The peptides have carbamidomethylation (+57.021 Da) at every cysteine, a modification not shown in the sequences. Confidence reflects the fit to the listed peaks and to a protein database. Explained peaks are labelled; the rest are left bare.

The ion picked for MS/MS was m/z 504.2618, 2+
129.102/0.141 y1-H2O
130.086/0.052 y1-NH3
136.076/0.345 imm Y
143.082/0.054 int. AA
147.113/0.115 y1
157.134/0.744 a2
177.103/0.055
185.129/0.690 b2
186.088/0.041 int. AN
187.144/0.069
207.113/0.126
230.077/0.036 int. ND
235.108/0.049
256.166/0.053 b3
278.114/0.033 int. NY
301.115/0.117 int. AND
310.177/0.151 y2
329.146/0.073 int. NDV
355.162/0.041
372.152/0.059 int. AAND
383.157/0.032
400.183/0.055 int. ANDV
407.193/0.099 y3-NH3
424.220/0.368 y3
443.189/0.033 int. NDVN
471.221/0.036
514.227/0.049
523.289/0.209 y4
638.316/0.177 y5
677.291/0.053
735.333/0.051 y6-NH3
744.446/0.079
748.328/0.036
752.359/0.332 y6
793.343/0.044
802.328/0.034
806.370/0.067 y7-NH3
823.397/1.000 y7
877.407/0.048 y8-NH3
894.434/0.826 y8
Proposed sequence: IAANDVNYK
How sure: very strong
Other contenders: none
Precursor mass error: +0.7 ppm
Matched intensity: 89%
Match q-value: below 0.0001
Protein: Translation initiation factor IF-3 (infC, A0AA86DWZ7)
Residues: 96-104
Species: Sulfurospirillum multivorans
Precursor neutral mass: 1006.509 Da
Stretches of unproven order: none

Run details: Species in the dataset: Sulfurospirillum multivorans and Sulfurospirillum cavolei NBRC 109482. Sample details: material: cells; extract: crude extract, short SDS gel cleanup. For digestion, trypsin was used. Instrument and fragmentation method: Orbitrap Fusion, HCD.